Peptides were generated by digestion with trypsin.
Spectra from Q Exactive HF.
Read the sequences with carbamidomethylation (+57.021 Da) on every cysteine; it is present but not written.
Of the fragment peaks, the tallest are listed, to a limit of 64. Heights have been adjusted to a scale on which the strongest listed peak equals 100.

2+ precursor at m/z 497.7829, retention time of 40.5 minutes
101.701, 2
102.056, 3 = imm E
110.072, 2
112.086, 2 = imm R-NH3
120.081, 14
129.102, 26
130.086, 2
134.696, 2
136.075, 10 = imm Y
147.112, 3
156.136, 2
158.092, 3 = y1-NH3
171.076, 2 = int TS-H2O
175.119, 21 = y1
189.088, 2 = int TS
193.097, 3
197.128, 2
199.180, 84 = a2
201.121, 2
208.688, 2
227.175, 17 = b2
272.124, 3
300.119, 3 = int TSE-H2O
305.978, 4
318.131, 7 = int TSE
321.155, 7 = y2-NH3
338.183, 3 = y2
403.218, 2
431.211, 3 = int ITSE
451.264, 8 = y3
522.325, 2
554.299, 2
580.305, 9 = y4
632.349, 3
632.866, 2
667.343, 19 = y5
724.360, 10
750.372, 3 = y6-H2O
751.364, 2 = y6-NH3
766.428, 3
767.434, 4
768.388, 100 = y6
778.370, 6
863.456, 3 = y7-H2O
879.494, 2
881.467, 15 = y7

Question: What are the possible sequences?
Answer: IITSELYR
Assignment confidence: secure, 99%

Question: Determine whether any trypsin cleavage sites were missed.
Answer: No.

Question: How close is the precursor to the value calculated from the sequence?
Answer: From the calculated m/z, 497.7820, an error of +1.8 ppm follows.

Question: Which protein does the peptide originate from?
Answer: Translation initiation factor eIF2B subunit epsilon (EIF2B5, Q13144), residues 122 to 129.

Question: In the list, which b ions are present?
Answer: b2.